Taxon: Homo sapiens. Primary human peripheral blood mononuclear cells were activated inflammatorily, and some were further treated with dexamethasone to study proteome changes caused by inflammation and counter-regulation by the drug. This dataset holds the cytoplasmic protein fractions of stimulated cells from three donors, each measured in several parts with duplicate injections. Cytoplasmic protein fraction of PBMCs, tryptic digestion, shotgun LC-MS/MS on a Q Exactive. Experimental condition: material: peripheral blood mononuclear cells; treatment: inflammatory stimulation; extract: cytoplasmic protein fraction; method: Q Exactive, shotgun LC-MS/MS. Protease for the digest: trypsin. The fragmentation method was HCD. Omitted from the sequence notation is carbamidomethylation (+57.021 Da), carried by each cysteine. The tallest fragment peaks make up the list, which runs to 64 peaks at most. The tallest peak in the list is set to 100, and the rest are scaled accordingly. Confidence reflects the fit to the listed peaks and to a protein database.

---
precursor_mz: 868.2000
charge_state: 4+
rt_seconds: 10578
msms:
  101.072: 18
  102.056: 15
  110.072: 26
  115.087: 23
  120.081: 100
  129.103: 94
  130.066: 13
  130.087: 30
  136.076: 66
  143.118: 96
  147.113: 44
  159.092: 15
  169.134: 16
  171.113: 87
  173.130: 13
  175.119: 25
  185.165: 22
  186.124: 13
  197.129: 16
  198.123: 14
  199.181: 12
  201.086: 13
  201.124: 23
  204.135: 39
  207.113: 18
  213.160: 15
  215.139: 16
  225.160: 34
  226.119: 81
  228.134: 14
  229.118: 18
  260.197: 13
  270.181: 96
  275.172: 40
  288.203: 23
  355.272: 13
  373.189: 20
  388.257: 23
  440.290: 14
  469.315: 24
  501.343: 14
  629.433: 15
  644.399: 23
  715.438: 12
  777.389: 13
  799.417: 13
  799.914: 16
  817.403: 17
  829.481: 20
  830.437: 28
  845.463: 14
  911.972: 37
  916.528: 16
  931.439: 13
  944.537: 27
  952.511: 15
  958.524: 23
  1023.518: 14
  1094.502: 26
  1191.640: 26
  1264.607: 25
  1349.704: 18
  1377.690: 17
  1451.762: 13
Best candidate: GLVLGIYSKEKEDDVPQFTSAGENFDKLLAGK with an M+1 precursor
Reliability: 85%
Monoisotopic mass: 3467.7824 Da; Bonds covered: 13 of 31; From protein: Cytosol aminopeptidase (LAP3, P28838); Organism: Homo sapiens; Observed mass: 3468.771 Da (M+1 peak); Residues whose order the peaks leave open: G1-L2, L4-G5, I6-V15, P16-Q17, F18-T19, S20-A21, G22-D26
Peak labels: 147.113 -> y1, 204.135 -> y2, 275.172 -> y3, 388.257 -> y4, 501.343 -> y5, 629.433 -> y6, 1191.640 -> y11, 1349.704 -> y13, 799.417 -> y15^2+, 911.972 -> y17^2+, 171.113 -> b2, 270.181 -> b3, 440.290 -> b5, 129.103 -> y1-H2O, 130.087 -> y1-NH3, 186.124 -> y2-H2O, 143.118 -> a2, 169.134 -> internal VP-CO, 185.165 -> internal LV-CO, 197.129 -> internal VP, 198.123 -> internal PQ-CO, 213.160 -> internal LV, 226.119 -> internal PQ, 355.272 -> internal KLL, 373.189 -> internal PQF, 101.072 -> immonium Q, 102.056 -> immonium E, 120.081 -> immonium F, 136.076 -> immonium Y, 799.914 -> y15^2+ iso1